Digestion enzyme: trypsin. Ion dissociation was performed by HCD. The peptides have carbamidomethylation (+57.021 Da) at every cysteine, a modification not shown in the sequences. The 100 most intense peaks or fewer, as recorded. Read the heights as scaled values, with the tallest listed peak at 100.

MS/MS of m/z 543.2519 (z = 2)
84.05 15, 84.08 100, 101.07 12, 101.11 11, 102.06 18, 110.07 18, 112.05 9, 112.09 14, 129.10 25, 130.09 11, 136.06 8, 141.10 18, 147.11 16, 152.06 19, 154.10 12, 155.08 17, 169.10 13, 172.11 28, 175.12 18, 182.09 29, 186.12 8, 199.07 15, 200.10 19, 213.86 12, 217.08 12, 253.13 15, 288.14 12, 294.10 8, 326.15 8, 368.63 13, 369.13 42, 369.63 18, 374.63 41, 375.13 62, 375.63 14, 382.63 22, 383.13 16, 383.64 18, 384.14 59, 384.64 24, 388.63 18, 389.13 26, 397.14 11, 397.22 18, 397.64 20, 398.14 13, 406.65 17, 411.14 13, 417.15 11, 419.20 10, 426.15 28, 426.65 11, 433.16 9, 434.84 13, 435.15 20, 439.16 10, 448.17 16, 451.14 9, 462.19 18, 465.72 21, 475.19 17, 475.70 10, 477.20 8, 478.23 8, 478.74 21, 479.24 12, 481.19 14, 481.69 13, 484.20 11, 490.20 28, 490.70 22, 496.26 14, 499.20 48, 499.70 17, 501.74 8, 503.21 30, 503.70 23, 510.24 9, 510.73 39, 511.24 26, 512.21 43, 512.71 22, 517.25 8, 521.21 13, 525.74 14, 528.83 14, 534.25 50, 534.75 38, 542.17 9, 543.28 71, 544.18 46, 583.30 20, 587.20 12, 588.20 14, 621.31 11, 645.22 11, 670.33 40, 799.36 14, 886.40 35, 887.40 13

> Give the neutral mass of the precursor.
(m/z − 1.00728) × 2 = 1084.489 Da.

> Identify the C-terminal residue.
It is histidine (H).

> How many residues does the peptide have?
10 residues long.

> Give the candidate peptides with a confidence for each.
QASESSSRPH (0.99)

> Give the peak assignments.
m/z 534.25: parent-H2O++
m/z 670.33: y(6)+
m/z 534.75: parent-H2O++ isotope
m/z 886.40: y(8)+
m/z 503.21: b(5)+
m/z 182.09: b(2)-H2O+
m/z 172.11: a(2)+
m/z 465.72: b(9)++
m/z 583.30: y(5)+
m/z 200.10: b(2)+
m/z 102.06: immonium E
m/z 110.07: immonium H
m/z 253.13: y(2)+
m/z 84.05: immonium E-H2O
m/z 799.36: y(7)+
m/z 112.09: immonium R-NH3
m/z 496.26: y(4)+
m/z 887.40: y(8)+ isotope
m/z 101.07: a(1)+

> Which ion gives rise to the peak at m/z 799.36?
m/z: 799.36 | Ion: y(7)+ | Description: the last 7 residues (ESSSRPH), charge 1+

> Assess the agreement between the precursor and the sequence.
The deviation from the calculated m/z of 543.2522 is -0.5 ppm.